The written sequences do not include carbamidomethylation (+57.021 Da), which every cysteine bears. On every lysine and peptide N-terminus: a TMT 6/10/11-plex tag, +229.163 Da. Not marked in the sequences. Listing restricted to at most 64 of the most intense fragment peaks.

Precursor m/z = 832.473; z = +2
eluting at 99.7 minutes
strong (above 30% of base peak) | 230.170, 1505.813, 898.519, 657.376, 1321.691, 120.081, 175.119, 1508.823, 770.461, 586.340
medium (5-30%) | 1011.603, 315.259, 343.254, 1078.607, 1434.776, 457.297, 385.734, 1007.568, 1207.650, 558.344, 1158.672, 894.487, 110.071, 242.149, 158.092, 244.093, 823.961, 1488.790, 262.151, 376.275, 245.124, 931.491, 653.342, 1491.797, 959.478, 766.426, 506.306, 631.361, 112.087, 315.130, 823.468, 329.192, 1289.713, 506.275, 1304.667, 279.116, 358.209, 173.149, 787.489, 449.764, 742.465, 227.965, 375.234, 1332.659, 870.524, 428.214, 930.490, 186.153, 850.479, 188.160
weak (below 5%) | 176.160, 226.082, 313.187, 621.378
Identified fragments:
y1	175.119
y2	262.151
y3	375.234
y4	506.275
y5	653.342
y6	766.426
y7	894.487
y8	1007.568
y9	1078.607
y10	1207.650
y11	1321.691
b1	343.254
b2	457.297
b3	586.340
b4	657.376
b5	770.461
b6	898.519
b7	1011.603
b8	1158.672
b9	1289.713
y1-NH3	158.092
y2-NH3	245.124
y3-NH3	358.209
y11-NH3	1304.667
a1	315.259
a3	558.344
a5	742.465
a6	870.524
precursor-H2O^2	823.468
precursor-NH3^2	823.961
internal-NE-H2O	226.082
internal-LQ	242.149
internal-NE	244.093
internal-FM	279.116
internal-ALQ	313.187
internal-NEA	315.130
internal-NEAL	428.214
R-NH3 immonium	112.087
F immonium	120.081
intact tag	230.170
Possible sequences:
* LNEALQLFMLSR, 0.99
Formula: C72[13C]4H127N18[15N]O20S; Calculated mass: 1662.9330 Da; Matched intensity: 73%; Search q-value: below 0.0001; Residues the ladder does not order: none

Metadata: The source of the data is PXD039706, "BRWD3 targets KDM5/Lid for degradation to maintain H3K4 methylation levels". Source organism: Drosophila melanogaster. Sample conditions: material: embryos; time: 18-24 h after egg laying; extract: anti-HA immunoprecipitation; mixed conditions: BRWD3-HA IP and Oregon-R control IP, 3 replicates each. Cleaved with trypsin. Fragmentation was carried out by HCD, with Orbitrap Fusion as the instrument.